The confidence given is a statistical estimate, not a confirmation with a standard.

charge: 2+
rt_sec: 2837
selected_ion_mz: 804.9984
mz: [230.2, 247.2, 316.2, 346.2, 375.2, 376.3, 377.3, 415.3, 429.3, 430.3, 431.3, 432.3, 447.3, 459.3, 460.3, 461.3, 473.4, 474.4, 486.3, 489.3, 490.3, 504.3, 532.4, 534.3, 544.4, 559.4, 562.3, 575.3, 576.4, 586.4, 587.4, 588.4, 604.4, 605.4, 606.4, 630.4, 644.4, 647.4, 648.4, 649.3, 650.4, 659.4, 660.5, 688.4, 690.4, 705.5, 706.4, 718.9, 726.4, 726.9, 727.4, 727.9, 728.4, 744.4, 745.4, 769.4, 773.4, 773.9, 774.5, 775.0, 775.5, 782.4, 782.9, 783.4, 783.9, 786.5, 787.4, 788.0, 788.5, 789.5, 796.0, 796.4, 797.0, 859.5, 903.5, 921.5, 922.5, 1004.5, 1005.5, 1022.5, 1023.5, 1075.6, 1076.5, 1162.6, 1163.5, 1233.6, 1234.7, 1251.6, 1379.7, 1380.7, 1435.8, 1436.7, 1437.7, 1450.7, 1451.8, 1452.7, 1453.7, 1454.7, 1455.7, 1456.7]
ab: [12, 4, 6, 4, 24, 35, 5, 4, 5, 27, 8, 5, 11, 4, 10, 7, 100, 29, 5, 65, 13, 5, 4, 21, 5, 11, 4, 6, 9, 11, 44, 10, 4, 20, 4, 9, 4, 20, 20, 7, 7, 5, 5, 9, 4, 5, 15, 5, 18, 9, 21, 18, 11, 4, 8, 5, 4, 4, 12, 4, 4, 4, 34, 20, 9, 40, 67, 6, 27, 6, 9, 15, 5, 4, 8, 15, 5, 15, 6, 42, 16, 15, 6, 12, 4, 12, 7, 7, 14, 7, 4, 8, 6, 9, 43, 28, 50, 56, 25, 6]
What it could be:
- [+229.1629]-K[+229.1629]TNTTASAK[+229.1629]	0.99
Precursor mass error: +0.5 ppm | Intensity explained: 28% | Backbone bonds with an ion: 7 of 8 | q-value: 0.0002 | Measured neutral mass: 1607.982 Da | Order taken from the database: N3-T4
Marked peaks: [(587.4, "b1"), (1022.5, "y8"), (376.3, "y1"), (430.3, "y2-NH3"), (534.3, "y3"), (605.4, "y4"), (1023.5, "y8 iso1"), (1004.5, "b5 or y8-H2O"), (1075.6, "b6"), (921.5, "y7"), (706.4, "y5"), (1233.6, "b8"), (1162.6, "b7"), (774.5, "a3"), (447.3, "y2"), (559.4, "a1"), (588.4, "b1 iso1"), (796.0, "p-H2O(2+)"), (688.4, "b2"), (903.5, "b4"), (431.3, "y2-NH3 iso1"), (1234.7, "b8 iso1"), (1076.5, "b6 iso1"), (377.3, "y1 iso1"), (429.3, "y2-H2O"), (922.5, "y7 iso1"), (606.4, "y4 iso1"), (1163.5, "b7 iso1")]

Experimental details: Species in the dataset: Homo sapiens and Bos taurus. Sample conditions: strain: HEK293T; material: cells. Digestion was done with trypsin. Instrument = Orbitrap Fusion Lumos; fragmentation = CID. Fragment tolerance: 0.5 m/z.